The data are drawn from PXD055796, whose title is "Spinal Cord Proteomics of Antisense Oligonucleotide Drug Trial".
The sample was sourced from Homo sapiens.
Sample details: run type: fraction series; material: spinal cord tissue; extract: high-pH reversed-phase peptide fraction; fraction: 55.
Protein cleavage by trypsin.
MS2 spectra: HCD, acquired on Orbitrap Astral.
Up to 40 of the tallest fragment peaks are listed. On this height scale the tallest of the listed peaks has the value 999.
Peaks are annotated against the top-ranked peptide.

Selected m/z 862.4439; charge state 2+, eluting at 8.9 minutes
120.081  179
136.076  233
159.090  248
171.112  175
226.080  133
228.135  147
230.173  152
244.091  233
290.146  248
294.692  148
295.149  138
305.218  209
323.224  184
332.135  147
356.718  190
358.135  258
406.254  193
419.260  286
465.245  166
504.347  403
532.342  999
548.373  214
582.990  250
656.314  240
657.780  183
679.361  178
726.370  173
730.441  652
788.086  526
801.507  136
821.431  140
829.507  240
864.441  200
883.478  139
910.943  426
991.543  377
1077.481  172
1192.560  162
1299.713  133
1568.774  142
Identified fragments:
ion	m/z
y10	1192.560
b1 +(+304.21)-N	419.260
b2 +I	532.342
b4 +PT	730.441
b5 +V	829.507
b9	1299.713
y9-18	1077.481
a2	504.347
NEN internal	358.135
immonium Y	136.076
Proposed peptide: (+304.21)-NIPTVNENLENY (prob. 0.50) / other (prob. 0.50)
Neutral mass: 1722.873 Da